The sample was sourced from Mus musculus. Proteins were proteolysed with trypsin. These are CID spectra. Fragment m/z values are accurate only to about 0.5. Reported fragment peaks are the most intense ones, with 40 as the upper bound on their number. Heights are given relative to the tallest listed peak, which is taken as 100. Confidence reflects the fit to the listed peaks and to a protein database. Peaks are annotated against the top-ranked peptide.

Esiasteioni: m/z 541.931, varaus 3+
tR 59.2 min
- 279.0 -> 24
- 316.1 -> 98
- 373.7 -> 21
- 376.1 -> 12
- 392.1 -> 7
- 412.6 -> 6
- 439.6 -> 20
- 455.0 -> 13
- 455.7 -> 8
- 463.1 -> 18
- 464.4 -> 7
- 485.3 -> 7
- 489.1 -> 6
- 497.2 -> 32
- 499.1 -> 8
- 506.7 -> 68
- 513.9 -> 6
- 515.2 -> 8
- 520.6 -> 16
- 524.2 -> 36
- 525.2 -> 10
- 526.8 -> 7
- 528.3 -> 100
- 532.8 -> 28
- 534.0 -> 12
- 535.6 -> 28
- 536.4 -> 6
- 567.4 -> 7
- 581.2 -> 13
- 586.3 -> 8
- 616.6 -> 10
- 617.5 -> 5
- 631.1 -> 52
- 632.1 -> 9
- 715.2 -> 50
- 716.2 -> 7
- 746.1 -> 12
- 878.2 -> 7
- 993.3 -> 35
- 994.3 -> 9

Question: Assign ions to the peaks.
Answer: {"392.1": "y3 +C[Carbamidomethyl]GR", "463.1": "y4 +A", "631.1": "y6 +PA", "316.1": "y6++", "746.1": "y7 +D", "373.7": "y7++", "455.0": "y8++ +Y", "515.2": "b2 +[TMT6plex]-VW", "586.3": "b3 +A", "715.2": "b4 +E", "878.2": "b5 +Y", "439.6": "b5++", "993.3": "b6 +D", "581.2": "b8++ +PA", "616.6": "b9++ +A", "497.2": "b6++ or b2-H2O", "632.1": "y6 isotope", "994.3": "b6 isotope"}

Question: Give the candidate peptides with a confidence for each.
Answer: [TMT6plex]-VWAEYDPAAC[Carbamidomethyl]GR (confident)

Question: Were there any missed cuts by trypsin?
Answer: There are none.